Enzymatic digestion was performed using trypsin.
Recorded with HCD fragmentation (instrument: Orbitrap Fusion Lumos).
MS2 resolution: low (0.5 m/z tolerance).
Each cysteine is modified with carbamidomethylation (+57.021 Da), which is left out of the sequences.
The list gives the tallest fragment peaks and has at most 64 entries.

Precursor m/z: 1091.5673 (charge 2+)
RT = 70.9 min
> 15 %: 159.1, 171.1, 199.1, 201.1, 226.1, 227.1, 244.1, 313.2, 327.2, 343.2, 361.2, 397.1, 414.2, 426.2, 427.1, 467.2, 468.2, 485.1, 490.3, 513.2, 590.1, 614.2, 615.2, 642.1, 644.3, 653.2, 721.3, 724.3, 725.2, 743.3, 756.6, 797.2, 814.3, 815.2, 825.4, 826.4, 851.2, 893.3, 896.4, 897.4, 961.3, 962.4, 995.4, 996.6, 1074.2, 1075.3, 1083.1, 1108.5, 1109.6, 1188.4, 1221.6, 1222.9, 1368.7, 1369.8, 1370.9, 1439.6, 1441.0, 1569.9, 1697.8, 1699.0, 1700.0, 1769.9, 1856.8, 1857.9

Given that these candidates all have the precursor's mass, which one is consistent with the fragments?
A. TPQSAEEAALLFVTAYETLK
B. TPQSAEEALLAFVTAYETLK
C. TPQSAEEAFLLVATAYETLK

C (TPQSAEEAFLLVATAYETLK). b and y ions that find a matching peak: 15 for A, 15 for B and 21 for C.

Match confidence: 0.99
Marked peaks: a2 171.1 | b2 199.1 | b3 327.2 | y3-H2O 343.2 | y3 361.2 | b4-NH3 397.1 | b4 414.2 | b5-H2O 467.2 | b5 485.1 | y4 490.3 | b6 614.2 | b6 isotope 615.2 | y5 653.2 | y6 724.3 | b7-H2O 725.2 | b7 743.3 | b8-NH3 797.2 | b8 814.3 | y7 825.4 | y8 896.4 | b9 961.3 | y9 995.4 | y10 1108.5 | y11 1221.6 | y12 1368.7 | y13 1439.6 | y15 1697.8